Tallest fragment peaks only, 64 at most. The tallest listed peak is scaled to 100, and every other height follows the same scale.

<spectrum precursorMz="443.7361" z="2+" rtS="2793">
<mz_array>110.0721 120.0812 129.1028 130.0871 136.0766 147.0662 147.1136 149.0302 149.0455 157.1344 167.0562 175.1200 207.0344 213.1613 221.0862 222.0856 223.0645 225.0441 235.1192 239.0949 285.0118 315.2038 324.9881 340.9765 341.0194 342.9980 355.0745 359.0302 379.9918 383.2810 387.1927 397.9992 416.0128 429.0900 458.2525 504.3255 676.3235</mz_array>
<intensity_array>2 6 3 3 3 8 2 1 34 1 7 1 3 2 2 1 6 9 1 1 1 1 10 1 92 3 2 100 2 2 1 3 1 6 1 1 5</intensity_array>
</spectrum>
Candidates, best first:
#1 LPSMWPR | 90%
Mass error: +5.1 ppm
Bonds covered: 4 of 6
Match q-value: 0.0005
Protein's organism: Saccharomyces cerevisiae
Neutral mass: 885.458 Da
Order not fixed by the main ion series: S3-M4, W5-P6
Fragment matches: y5 (676.32), y6²⁺ (387.19), y1 (175.12), y3 (458.25)

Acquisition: The sample originates from Saccharomyces cerevisiae. The enzyme used for digestion was trypsin. Frag. method: HCD.